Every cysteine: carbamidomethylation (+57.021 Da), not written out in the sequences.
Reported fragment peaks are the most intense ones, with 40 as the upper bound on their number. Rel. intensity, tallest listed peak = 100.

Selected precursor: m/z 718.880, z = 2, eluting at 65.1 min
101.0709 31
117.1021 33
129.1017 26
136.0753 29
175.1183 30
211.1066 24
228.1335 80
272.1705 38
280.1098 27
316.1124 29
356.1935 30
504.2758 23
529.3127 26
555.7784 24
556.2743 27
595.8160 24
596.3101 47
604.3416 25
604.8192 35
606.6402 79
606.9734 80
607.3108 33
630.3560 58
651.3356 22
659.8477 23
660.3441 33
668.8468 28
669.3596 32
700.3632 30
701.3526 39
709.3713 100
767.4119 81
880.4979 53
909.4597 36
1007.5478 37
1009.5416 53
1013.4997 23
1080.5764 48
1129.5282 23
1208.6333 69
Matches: {"VQQAELHTGSLPR via the M+1 peak": "90%"}
Calculated mass: 1434.7579 Da; Matched intensity: 62%; Protein: Acetyl-CoA carboxylase 1 (ACACA, Q13085); Order not shown by the fragments: G9-L11
Identified fragments:
709.3713: prec-H2O++
767.4119: y7
228.1335: b2
1208.6333: y11
630.3560: y6
1009.5416: y9
880.4979: y8
1080.5764: y10
596.3101: y11-NH3++
272.1705: y2
604.8192: y11++
660.3441: y12-NH3++
669.3596: b6
101.0709: imm Q
356.1935: b3
175.1183: y1
668.8468: y12++
556.2743: b5
529.3127: y5
211.1066: b2-NH3
595.8160: y11-H2O++
659.8477: y12-H2O++
651.3356: b6-H2O

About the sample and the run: Sample origin: Homo sapiens. Proteolysis: trypsin. Ions fragmented via HCD.